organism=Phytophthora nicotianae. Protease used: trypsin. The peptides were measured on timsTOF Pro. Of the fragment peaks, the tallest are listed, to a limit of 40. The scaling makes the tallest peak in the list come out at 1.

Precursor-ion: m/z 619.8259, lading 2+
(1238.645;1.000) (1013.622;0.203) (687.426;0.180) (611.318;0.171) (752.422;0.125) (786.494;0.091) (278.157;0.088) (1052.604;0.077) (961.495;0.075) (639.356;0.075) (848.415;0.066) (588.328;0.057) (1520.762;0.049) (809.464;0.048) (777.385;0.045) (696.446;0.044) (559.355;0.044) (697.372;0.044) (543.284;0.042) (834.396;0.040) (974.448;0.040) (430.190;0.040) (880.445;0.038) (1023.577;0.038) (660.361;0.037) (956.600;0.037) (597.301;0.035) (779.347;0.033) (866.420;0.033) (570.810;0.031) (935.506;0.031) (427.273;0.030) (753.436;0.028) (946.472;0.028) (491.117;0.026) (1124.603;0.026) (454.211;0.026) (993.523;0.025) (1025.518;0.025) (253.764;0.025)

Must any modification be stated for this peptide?
No, there is none to report.

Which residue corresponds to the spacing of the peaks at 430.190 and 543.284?
The distance between the peaks is 113.094, which fits the residue mass of leucine or isoleucine (L/I), 113.084.

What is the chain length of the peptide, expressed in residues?
11 residues long.

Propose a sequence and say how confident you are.
DADKLSFAIMK - 99%

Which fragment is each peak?
y2: 278.16
b4: 430.19
b5: 543.28
prec-NH3++: 611.32
b7: 777.39
y7: 809.46
b8: 848.42
b9: 961.50
y9: 1052.60
prec: 1238.65

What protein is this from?
UDP-glucose:glycoprotein glucosyltransferase (L914_17161, W2MIB0), residues 1029 to 1039 (shared; other genes: 3).

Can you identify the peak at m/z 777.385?
At m/z 777.385 the ion is b7, which denotes the first 7 residues (DADKLSF), charge 1+.

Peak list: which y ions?
y2, y7 and y9.